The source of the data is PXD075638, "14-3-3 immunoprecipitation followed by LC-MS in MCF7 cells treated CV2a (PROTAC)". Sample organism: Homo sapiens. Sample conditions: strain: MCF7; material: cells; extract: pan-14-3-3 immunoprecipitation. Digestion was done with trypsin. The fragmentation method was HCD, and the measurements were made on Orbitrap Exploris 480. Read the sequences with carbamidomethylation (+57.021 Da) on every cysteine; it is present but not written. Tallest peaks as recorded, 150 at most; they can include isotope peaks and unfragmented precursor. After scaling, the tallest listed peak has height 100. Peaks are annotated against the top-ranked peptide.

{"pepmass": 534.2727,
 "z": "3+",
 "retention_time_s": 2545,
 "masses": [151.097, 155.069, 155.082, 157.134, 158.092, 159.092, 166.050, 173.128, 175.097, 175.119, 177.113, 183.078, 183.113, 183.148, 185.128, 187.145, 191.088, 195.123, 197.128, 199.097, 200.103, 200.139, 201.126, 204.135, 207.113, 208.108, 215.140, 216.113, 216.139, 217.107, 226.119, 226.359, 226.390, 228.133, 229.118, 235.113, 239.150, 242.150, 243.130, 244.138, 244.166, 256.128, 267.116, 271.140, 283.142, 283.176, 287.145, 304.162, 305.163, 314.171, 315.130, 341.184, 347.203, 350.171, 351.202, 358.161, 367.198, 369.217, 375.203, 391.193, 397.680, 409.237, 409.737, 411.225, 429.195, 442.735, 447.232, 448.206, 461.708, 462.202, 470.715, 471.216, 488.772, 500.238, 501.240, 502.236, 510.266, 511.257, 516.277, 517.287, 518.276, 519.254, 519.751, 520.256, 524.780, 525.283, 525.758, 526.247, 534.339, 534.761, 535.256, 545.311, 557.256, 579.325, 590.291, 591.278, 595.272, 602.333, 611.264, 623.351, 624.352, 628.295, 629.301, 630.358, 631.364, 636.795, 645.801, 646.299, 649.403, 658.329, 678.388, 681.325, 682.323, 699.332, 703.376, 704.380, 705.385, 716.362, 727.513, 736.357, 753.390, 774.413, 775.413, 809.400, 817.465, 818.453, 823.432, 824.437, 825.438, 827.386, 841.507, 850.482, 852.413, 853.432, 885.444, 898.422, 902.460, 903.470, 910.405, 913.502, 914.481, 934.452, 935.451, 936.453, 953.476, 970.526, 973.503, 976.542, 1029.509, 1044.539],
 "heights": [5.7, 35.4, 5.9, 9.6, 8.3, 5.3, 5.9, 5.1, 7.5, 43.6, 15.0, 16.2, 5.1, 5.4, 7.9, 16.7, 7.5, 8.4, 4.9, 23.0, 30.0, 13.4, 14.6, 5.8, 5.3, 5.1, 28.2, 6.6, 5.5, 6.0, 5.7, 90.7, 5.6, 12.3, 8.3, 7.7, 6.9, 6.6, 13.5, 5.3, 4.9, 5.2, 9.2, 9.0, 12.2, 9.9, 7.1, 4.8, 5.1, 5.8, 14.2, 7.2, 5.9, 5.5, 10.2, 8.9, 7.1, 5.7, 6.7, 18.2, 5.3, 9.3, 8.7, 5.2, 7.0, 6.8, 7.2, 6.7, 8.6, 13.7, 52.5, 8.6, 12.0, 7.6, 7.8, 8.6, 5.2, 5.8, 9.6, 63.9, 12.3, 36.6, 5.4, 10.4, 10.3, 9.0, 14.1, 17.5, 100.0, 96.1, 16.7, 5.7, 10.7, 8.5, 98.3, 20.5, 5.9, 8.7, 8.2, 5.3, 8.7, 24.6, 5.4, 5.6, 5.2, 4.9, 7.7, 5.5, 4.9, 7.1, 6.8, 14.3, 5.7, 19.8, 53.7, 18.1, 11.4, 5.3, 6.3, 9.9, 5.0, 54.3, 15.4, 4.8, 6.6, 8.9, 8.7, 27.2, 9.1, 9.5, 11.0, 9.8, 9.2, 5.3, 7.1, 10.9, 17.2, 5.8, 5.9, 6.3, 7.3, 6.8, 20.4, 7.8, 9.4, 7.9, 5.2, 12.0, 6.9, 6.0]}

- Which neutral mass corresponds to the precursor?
  1599.796 Da, which is the difference m/z − 1.00728 multiplied by 3.

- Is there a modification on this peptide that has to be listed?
  No, nothing to report.

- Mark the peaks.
  175.119 -> y1 +R | 304.162 -> y2 +E | 391.193 -> y3 +S | 519.254 -> y4 +Q | 590.291 -> y5 +A | 703.376 -> y6 +L | 774.413 -> y7 +A | 902.460 -> y8 +Q | 973.503 -> y9 +A | 1044.539 -> y10 +A | 200.103 -> b2 +AQ | 315.130 -> b3 +D | 557.256 -> b5 +LE | 628.295 -> b6 +A | 699.332 -> b7 +A | 827.386 -> b8 +Q | 898.422 -> b9 +A | 158.092 -> y1-NH3 | 501.240 -> y4-H2O | 885.444 -> y8-NH3 | 442.735 -> y8-H2O++ | 183.078 -> b2-NH3 | 611.264 -> b6-NH3 | 681.325 -> b7-H2O | 271.140 -> AAQ internal | 314.171 -> LEA internal | 358.161 -> DLE internal | 429.195 -> DLEA internal | 520.256 -> y4 isotope | 629.301 -> b6 isotope | 682.323 -> b7-H2O isotope | 704.380 -> y6 isotope | 705.385 -> y6 2nd isotope | 775.413 -> y7 isotope | 903.470 -> y8 isotope

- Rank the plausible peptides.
  * AQDLEAAQALAQSER, 0.90

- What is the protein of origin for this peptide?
  Unconventional myosin-Vb (MYO5B, Q9ULV0), residues 1434 to 1448.